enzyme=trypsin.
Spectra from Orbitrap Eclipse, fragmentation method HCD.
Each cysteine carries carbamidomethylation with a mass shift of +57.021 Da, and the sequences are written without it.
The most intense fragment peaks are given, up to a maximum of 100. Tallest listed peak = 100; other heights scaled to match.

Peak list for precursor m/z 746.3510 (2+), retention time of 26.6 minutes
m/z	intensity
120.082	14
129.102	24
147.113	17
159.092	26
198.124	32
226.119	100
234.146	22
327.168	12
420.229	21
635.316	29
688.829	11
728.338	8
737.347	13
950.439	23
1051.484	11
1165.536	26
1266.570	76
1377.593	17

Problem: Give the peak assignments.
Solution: 147.11 = y1 | 234.15 = y2 | 420.23 = y3 | 635.32 = y5 | 950.44 = y7 | 1051.48 = y8 | 1165.54 = y10 | 1266.57 = y11 | 226.12 = b2 | 327.17 = b3 | 728.34 = b7 | 129.10 = y1-H2O | 198.12 = a2 | 737.35 = precursor-H2O++ | 159.09 = imm W

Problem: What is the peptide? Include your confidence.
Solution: PQTGGTWESQWSK 0.90